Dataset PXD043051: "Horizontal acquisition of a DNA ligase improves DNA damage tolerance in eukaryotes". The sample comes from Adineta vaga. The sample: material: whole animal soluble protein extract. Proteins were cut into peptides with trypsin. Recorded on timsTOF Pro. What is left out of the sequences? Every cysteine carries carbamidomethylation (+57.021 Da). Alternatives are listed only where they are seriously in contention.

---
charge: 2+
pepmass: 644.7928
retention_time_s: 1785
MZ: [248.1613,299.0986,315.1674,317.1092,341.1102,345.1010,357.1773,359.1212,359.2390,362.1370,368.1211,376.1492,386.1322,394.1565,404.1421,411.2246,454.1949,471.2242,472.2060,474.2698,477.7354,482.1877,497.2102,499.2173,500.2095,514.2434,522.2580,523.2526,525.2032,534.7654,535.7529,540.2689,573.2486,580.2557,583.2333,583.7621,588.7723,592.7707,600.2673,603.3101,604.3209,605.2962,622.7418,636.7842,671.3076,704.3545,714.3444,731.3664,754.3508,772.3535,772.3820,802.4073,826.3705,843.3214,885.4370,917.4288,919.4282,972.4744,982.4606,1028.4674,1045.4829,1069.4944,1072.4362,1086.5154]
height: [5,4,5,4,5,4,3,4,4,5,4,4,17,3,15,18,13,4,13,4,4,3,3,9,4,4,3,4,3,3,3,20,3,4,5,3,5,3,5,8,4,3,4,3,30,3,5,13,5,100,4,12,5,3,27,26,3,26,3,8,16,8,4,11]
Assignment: SDNSITMEYTK 0.99
Mass error: +4.5 ppm | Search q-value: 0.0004 | Observed mass: 1287.571 Da | Residues the ladder does not order: S1-D2, T10-K11
Peak labels: 248.1613 (y2), 299.0986 (b3-H2O), 315.1674 (int(NSI)), 317.1092 (b3), 362.1370 (int(TME)), 376.1492 (a4), 386.1322 (b4-H2O), 404.1421 (b4), 411.2246 (y3), 477.7354 (y8-H2O²⁺), 499.2173 (b5-H2O), 522.2580 (y4-H2O), 525.2032 (int(TMEY)), 540.2689 (y4), 600.2673 (b6-H2O), 671.3076 (y5), 754.3508 (y6-H2O), 772.3535 (y6), 885.4370 (y7), 972.4744 (y8), 1069.4944 (y9-NH3), 1086.5154 (y9)